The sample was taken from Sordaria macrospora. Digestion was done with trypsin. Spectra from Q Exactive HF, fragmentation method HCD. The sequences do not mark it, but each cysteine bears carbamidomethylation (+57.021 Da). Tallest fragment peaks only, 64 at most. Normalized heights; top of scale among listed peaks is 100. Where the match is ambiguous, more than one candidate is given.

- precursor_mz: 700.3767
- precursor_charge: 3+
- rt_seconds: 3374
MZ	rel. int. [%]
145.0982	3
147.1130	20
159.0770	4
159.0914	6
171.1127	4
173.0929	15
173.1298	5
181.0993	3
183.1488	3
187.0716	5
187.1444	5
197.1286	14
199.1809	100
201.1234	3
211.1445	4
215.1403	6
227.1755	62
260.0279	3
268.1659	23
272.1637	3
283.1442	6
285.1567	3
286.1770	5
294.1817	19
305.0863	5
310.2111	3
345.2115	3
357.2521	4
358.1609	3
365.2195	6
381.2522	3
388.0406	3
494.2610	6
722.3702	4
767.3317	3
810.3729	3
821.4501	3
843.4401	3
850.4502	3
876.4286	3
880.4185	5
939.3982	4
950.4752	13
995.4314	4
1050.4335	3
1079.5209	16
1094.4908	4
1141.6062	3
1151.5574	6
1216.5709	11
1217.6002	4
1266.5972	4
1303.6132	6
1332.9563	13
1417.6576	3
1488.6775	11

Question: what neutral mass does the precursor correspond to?
Mass (neutral) 2098.108 Da, computed as (m/z − 1.00728) × 3.

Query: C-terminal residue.
It is lysine (K).

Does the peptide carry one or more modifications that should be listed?
No modifications to list.

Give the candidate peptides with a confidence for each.
1. LLLTAVANSHEEVIDEAFK (prob. 99%)

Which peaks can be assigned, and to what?
147.1130 [y(1)], 294.1817 [y(2)], 365.2195 [y(3)], 494.2610 [y(4)], 722.3702 [y(6)], 821.4501 [y(7)], 950.4752 [y(8)], 1079.5209 [y(9)], 1216.5709 [y(10)], 1303.6132 [y(11)], 1417.6576 [y(12)], 1488.6775 [y(13)], 880.4185 [y(16) 2+], 227.1755 [b(2)], 199.1809 [a(2)], 145.0982 [TA-CO internal], 171.1127 [AV internal], 173.0929 [TA internal], 187.1444 [LT-CO internal], 197.1286 [LT-H2O internal], 215.1403 [LT internal], 268.1659 [LTA-H2O internal], 285.1567 [VAN internal], 286.1770 [LTA internal], 358.1609 [EEV internal]